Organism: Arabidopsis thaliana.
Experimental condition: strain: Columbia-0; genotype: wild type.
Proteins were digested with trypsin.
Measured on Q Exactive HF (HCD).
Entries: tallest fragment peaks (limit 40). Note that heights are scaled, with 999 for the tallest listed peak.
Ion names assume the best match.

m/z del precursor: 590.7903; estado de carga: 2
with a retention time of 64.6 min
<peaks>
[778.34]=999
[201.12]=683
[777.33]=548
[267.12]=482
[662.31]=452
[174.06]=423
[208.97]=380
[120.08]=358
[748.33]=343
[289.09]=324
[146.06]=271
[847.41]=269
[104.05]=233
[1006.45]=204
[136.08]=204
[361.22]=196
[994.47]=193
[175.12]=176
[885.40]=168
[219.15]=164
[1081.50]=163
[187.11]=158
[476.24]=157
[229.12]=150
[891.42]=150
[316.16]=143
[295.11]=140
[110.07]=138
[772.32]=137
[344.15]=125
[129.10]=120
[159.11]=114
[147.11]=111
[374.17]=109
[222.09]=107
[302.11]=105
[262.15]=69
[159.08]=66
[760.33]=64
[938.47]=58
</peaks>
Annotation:
- 147.11: y1
- 748.33: y6
- 847.41: y7
- 994.47: y8
- 1081.50: y9
- 187.11: b2
- 129.10: y1-H2O
- 316.16: b3-H2O
- 159.11: a2
- 120.08: imm F
Assignment: VSFVDEDLEK
ID confidence: 99%
Molecular formula: C52H81N11O20
Monoisotopic mass: 1179.5659 Da
Share of listed intensity explained: 21%
Backbone bonds with an ion: 5 of 9
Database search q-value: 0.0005
Observed mass: 1179.566 Da
Stretches of unproven order: D5-E9